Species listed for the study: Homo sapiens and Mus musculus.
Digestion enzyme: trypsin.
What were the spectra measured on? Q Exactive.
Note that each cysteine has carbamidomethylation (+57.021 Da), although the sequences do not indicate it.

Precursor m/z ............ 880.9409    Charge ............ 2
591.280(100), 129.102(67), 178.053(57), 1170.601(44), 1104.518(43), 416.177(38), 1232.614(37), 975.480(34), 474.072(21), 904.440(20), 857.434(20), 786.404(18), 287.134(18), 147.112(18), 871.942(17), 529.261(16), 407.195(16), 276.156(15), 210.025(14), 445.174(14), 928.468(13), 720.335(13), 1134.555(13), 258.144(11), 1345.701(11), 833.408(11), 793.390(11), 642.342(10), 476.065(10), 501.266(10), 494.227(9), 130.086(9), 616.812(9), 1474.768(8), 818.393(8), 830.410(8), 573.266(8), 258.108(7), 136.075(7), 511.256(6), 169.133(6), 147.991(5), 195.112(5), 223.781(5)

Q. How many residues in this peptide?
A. The peptide has 16 residues.

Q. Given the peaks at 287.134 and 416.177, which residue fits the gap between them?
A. With a residue mass of 129.043, glutamate (E) matches the gap of 129.043.

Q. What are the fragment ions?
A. 147.112 is y1+, 276.156 is y2+, 407.195 is y3+, 494.227 is y4+, 591.280 is y5+, 833.408 is y7+, 904.440 is y8+, 975.480 is y9+, 1104.518 is y10+, 1232.614 is y11+, 616.812 is y11++, 1345.701 is y12+, 830.410 is y15++, 287.134 is b3+, 416.177 is b4+, 529.261 is b5+, 786.404 is b7+, 857.434 is b8+, 928.468 is b9+, 1170.601 is b11+, 129.102 is y1-H2O+, 130.086 is y1-NH3+, 258.144 is y2-H2O+, 573.266 is y5-H2O+, 793.390 is y14-NH3++, 511.256 is b5-H2O+, 501.266 is a5+, 871.942 is precursor-H2O++, 258.108 is int. QE, 445.174 is int. EPSM

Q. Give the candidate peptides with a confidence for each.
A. TGQELKEAALEPSMEK (confidence 0.99)

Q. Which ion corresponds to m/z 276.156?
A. The signal at m/z 276.156 corresponds to y2+, namely the last 2 residues (EK), charge 1+.